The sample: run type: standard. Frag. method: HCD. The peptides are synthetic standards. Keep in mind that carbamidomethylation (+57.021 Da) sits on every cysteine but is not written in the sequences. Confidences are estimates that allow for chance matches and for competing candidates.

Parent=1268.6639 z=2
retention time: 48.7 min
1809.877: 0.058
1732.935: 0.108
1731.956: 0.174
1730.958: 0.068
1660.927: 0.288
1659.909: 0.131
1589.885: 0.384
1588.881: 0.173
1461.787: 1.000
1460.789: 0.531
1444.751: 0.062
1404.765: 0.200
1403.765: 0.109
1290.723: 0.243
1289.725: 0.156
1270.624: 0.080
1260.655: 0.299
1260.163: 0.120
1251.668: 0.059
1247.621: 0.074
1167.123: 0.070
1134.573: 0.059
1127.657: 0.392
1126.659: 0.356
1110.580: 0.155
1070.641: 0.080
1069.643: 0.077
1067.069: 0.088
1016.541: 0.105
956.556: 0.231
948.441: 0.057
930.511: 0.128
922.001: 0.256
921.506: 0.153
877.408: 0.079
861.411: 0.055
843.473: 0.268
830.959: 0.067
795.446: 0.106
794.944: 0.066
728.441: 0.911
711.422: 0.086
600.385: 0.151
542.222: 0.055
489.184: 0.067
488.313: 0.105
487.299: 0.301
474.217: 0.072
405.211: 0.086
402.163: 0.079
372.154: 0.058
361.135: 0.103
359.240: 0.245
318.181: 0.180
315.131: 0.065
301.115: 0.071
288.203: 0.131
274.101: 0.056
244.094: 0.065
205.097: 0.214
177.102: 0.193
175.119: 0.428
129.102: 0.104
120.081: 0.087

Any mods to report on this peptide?
None.

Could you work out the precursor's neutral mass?
The expression (m/z − 1.00728) × 2 evaluates to 2535.313 Da.

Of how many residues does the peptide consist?
Number of residues: 24.

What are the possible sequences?
GFLSTGDQAAKGNYGLLDQIQALR (prob. 99%)

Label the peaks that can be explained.
F immonium: 120.081
y1: 175.119
a2: 177.102
b2: 205.097
internal DQ: 244.094
internal TGD: 274.101
y2: 288.203
internal GDQ: 301.115
internal DQA: 315.131
b3: 318.181
y3: 359.240
internal STGD: 361.135
internal GDQA: 372.154
internal TGDQ: 402.163
b4: 405.211
y4: 487.299
y5: 600.385
y6-NH3: 711.422
y6: 728.441
y14 2+: 794.944
y14 2+ 13C: 795.446
y7: 843.473
b9: 877.408
y17-NH3 2+: 921.506
y17-NH3 2+ 13C: 922.001
b10: 948.441
y8: 956.556
y9: 1069.643
y9 13C: 1070.641
y10: 1126.659
y10 13C: 1127.657
y11: 1289.725
y11 13C: 1290.723
y12: 1403.765
y13: 1460.789
y14: 1588.881
y15: 1659.909
y16: 1730.958

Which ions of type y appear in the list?
y1, y2, y3, y4, y5, y6, y7, y8, y9, y10, y11, y12, y13, y14, y15 and y16.